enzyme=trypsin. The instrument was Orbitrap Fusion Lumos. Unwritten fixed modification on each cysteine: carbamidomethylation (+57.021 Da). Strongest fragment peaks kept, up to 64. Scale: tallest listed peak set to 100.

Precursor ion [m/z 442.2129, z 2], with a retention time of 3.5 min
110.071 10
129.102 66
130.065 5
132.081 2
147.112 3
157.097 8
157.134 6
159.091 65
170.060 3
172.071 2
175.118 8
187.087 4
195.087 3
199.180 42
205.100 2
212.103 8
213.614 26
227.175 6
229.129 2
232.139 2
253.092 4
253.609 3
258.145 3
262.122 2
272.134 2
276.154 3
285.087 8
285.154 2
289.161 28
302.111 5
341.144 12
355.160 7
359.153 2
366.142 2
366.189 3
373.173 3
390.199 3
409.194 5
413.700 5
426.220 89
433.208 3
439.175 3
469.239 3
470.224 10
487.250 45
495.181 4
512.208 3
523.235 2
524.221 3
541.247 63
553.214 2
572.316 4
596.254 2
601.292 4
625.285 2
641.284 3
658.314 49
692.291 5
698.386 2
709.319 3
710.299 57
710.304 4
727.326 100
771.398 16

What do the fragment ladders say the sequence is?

In neutral form, the 2+ precursor at m/z 442.2129 has a mass of 882.411 Da.

The y ions, taken from the C-terminus, build up from water plus a proton (19.018):
y1 175.118: +156.100 = R
y2 232.139: +57.021 = G
y3 289.161: +57.022 = G
y4 426.220: +137.059 = H
y5 541.247: +115.027 = D
y6 727.326: +186.079 = W
Gap between the last y ion and the whole peptide (MH+): 156.09 = possibly R, or G + V (order not shown)

Partial sequence: <gap 156.09>WDHGGR.

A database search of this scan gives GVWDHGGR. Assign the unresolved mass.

GV accounts for the 156.09 gap (calc. 156.090).
Total: 882.410 Da calculated, 882.411 Da from the precursor.

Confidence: 0.99
Ions assigned:
727.326	y_6+
426.220	y_4+
129.102	a_2+
159.091	immonium W
541.247	y_5+
710.299	y_6-NH3+
289.161	y_3+
213.614	y_4++
110.071	immonium H
175.118	y_1+
157.097	b_2+
302.111	int(WD)
413.700	y_7++
409.194	y_4-NH3+
253.092	int(DH)
195.087	int(HG)
433.208	p-H2O++
524.221	y_5-NH3+
439.175	int(WDH)
262.122	y_5-H2O++
523.235	y_5-H2O+
232.139	y_2+
272.134	y_3-NH3+
205.100	y_4-NH3++